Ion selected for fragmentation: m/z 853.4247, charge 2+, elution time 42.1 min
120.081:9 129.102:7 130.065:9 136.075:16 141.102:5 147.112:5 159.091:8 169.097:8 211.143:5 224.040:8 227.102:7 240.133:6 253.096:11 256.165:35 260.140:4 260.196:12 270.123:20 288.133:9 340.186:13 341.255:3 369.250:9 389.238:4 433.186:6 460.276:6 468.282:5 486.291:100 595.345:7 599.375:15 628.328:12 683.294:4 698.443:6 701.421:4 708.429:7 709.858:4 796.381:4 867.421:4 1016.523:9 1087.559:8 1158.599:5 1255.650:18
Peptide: WTYPAAGEEGAIALEK (confident)
Elemental formula: C78H116N18O25; Calculated monoisotopic mass: 1704.8359 Da; Backbone bonds with an ion: 9 of 15; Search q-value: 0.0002; Neutral mass: 1704.835 Da
Fragment annotation: 256.165 [int AIA] | 270.123 [b2-H2O] | 1255.650 [y13] | 136.075 [imm Y] | 628.328 [y13^2] | 1016.523 [y10] | 288.133 [b2] | 369.250 [int AIAL] | 1087.559 [y11] | 159.091 [imm W] | 129.102 [y1-H2O] | 460.276 [y4] | 433.186 [b3-H2O] | 240.133 [int PAA] | 1158.599 [y12] | 147.112 [y1] | 701.421 [y7] | 389.238 [y3] | 260.140 [a2] | 709.858 [y14^2]

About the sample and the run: The proteins were cleaved with trypsin. Recorded on Q Exactive HF.